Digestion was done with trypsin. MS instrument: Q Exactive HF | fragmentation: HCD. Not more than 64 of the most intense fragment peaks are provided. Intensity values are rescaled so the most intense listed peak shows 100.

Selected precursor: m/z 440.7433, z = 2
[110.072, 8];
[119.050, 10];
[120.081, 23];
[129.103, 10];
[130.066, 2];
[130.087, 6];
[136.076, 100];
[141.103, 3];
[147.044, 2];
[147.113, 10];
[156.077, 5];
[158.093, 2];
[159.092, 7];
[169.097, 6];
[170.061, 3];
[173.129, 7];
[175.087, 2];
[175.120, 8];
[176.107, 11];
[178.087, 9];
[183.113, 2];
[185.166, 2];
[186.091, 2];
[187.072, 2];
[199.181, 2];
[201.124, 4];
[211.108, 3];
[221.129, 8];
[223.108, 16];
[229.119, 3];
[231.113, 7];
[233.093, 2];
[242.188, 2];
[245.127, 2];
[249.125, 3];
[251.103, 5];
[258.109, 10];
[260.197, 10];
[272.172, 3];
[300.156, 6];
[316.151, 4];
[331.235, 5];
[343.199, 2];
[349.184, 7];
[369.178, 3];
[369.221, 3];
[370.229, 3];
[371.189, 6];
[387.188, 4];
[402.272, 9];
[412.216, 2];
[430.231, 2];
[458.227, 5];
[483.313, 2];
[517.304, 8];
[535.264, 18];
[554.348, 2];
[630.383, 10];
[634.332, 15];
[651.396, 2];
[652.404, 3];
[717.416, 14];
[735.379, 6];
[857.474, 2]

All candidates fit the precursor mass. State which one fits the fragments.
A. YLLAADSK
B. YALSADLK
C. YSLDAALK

C, namely YSLDAALK. Match counts for b and y ions: 2 for A, 3 for B and 8 for C.

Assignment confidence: very high
Peak identities:
147.11 → y1
260.20 → y2
331.24 → y3
402.27 → y4
517.30 → y5
630.38 → y6
717.42 → y7
251.10 → b2
129.10 → y1-H2O
130.09 → y1-NH3
242.19 → y2-H2O
233.09 → b2-H2O
223.11 → a2
173.13 → internal-SL-CO
183.11 → internal-SL-H2O
187.07 → internal-DA
201.12 → internal-SL
229.12 → internal-LD
258.11 → internal-DAA
300.16 → internal-LDA
316.15 → internal-SLD
387.19 → internal-SLDA
136.08 → imm. Y